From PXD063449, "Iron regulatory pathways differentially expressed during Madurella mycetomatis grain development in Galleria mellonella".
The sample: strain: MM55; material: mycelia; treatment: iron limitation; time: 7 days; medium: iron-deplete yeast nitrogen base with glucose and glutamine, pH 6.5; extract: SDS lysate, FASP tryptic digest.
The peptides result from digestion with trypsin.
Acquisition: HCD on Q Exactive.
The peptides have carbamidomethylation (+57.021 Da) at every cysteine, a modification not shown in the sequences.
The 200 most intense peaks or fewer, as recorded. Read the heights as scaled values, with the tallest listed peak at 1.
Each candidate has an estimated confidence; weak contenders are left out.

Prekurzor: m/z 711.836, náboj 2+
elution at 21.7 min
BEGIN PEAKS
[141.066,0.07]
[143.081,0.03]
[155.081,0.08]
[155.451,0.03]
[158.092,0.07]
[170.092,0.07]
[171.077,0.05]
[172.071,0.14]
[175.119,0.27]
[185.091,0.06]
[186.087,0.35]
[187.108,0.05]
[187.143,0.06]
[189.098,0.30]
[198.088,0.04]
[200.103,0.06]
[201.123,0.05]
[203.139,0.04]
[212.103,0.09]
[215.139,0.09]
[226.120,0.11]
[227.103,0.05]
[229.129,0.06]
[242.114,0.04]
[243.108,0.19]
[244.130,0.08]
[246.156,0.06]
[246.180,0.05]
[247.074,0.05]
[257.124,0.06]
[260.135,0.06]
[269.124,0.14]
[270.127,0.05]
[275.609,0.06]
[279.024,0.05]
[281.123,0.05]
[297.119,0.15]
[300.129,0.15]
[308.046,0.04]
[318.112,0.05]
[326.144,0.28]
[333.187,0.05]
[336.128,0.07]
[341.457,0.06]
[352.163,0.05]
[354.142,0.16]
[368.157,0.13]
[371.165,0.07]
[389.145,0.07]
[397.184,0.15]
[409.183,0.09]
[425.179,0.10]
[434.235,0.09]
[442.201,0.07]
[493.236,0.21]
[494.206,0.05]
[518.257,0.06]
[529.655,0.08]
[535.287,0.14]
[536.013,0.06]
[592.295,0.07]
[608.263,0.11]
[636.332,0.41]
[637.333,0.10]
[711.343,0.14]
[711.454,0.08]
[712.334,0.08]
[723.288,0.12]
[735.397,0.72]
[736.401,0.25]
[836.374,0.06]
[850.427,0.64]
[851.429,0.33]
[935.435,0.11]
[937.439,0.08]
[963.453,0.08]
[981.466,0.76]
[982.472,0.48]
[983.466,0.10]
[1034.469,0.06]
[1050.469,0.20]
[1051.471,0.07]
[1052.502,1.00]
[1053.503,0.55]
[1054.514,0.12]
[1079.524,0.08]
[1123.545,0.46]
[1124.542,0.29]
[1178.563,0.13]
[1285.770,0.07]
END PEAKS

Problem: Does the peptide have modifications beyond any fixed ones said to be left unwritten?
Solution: No.

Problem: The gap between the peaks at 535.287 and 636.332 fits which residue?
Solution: Gap: 101.045 | Match: threonine (T) | Residue mass: 101.048

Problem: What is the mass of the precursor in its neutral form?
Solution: Using (m/z − 1.00728) × 2, the mass is 1421.657 Da.

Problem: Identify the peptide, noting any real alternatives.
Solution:
1. GGGQAAMDVTTTSAR | 0.99

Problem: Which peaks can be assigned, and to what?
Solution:
| m/z | ion |
|---|---|
| 143.081 | int. AA |
| 158.092 | y1-NH3 |
| 172.071 | b3 |
| 175.119 | y1 |
| 186.087 | int. GQ |
| 200.103 | int. QA |
| 201.123 | int. VT |
| 229.129 | y2-NH3 |
| 243.108 | int. GGQ |
| 246.156 | y2 |
| 247.074 | int. MD |
| 257.124 | int. GQA |
| 300.129 | b4 |
| 318.112 | int. AMD |
| 333.187 | y3 |
| 354.142 | b5-NH3 |
| 371.165 | b5 |
| 425.179 | b6-NH3 |
| 434.235 | y4 |
| 442.201 | b6 |
| 518.257 | y5-NH3 |
| 535.287 | y5 |
| 636.332 | y6 |
| 637.333 | y6 13C |
| 735.397 | y7 |
| 736.401 | y7 13C |
| 850.427 | y8 |
| 851.429 | y8 13C |
| 963.453 | y9-H2O |
| 981.466 | y9 |
| 982.472 | y9 13C |
| 1052.502 | y10 |
| 1053.503 | y10 13C |
| 1054.514 | y10 13C2 |
| 1123.545 | y11 |
| 1124.542 | y11 13C |